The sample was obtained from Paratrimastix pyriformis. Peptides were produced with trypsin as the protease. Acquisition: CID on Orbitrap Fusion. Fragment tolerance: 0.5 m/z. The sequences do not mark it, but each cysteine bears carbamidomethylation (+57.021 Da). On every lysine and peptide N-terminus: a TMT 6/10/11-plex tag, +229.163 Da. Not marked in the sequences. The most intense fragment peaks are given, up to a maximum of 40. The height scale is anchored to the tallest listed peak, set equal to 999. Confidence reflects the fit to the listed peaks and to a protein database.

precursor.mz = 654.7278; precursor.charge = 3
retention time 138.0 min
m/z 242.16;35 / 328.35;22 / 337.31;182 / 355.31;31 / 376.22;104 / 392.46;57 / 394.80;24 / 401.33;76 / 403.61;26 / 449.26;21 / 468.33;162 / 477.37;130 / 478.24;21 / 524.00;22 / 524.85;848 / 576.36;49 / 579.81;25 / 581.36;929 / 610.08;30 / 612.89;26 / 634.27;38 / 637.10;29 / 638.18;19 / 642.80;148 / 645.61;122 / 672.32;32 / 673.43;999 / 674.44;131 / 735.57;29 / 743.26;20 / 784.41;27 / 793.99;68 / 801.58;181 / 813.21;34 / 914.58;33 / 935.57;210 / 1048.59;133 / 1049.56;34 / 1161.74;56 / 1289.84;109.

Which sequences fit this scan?
FSGITAEILQPVTK - very high

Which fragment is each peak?
y4	673.43
b9(2+)	581.36
b8(2+)	524.85
b7	935.57
y4(2+)	337.31
y5	801.58
b7(2+)	468.33
b8	1048.59
y4 iso1	674.44
y2	477.37
b10(2+)	645.61
b10	1289.84
y1	376.22
y5(2+)	401.33
b9	1161.74
y3	576.36
b4	634.27
b8 iso1	1049.56
y6	914.58
b5	735.57
y2 iso1	478.24

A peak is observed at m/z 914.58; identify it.
The ion at m/z 914.58 is y6, corresponding to the last 6 residues (LQPVTK), charge 1+.